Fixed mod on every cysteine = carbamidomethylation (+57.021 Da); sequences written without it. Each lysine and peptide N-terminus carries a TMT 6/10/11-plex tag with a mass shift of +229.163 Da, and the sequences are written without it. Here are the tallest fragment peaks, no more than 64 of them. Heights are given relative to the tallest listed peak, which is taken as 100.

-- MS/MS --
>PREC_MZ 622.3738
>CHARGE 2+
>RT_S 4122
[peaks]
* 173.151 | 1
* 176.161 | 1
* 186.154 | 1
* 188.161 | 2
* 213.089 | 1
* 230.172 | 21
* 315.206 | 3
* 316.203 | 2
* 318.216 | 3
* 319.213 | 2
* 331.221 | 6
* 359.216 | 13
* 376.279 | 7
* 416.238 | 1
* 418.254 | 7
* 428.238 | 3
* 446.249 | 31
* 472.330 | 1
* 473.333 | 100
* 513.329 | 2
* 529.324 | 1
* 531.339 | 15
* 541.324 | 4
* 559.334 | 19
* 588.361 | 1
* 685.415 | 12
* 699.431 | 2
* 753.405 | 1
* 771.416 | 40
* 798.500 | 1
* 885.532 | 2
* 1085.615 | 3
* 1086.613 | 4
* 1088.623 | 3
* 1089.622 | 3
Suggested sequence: ESIPDPK - 99%
Neutral mass: 1242.733 Da
Residues the ladder does not order: none
Fragment assignments: 376.279 (y1 +K); 473.333 (y2 +P); 588.361 (y3 +D); 685.415 (y4 +P); 798.500 (y5 +I); 885.532 (y6 +S); 359.216 (b1 +E); 446.249 (b2 +S); 559.334 (b3 +I); 771.416 (b5 +PD); 428.238 (b2-H2O); 541.324 (b3-H2O); 753.405 (b5-H2O); 331.221 (a1); 418.254 (a2); 531.339 (a3); 213.089 (int. PD); 230.172 (cleaved tag)

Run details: Sample species: Desulfitobacterium hafniense DCB-2. Conditions of this sample: strain: DCB-2; material: cells; extract: OFF-Gel peptide fraction; fraction: 01. The protease here was trypsin. Instrument: Orbitrap Fusion Lumos; fragmentation: HCD.